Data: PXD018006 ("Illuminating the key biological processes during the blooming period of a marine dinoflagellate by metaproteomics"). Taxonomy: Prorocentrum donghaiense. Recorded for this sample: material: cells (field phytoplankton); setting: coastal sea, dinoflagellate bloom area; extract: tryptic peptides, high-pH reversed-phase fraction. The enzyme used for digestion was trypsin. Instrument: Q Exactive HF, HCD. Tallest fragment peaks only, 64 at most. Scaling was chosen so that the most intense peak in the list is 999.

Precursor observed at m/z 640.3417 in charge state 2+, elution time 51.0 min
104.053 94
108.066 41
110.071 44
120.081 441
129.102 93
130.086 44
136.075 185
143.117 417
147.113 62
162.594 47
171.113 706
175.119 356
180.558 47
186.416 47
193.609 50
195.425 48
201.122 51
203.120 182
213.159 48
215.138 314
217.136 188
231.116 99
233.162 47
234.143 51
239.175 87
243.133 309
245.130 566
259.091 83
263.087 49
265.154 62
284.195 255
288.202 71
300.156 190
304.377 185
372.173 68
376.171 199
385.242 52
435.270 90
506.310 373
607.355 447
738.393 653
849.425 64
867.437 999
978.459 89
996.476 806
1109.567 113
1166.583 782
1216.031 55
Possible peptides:
1. IGLEEMTAFIR, probability 0.99
PTMs: none; Cleavages seen: 10 of 10; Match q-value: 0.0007; Neutral mass: 1278.669 Da; Order taken from the database: none
Identified fragments:
104.053 94 Imm-M
108.066 41 n/a
110.071 44 n/a
120.081 441 Imm-F
129.102 93 n/a
130.086 44 n/a
136.075 185 n/a
143.117 417 a2
147.113 62 n/a
162.594 47 n/a
171.113 706 b2
175.119 356 y1
180.558 47 n/a
186.416 47 n/a
193.609 50 n/a
195.425 48 n/a
201.122 51 n/a
203.120 182 n/a
213.159 48 n/a
215.138 314 LE-CO internal
217.136 188 n/a
231.116 99 n/a
233.162 47 n/a
234.143 51 n/a
239.175 87 n/a
243.133 309 LE internal
245.130 566 n/a
259.091 83 EE internal
263.087 49 n/a
265.154 62 n/a
284.195 255 b3
288.202 71 y2
300.156 190 GLE internal
304.377 185 n/a
372.173 68 LEE internal
376.171 199 n/a
385.242 52 n/a
435.270 90 y3
506.310 373 y4
607.355 447 y5
738.393 653 y6
849.425 64 y7-H2O
867.437 999 y7
978.459 89 y8-H2O
996.476 806 y8
1109.567 113 y9
1166.583 782 y10
1216.031 55 n/a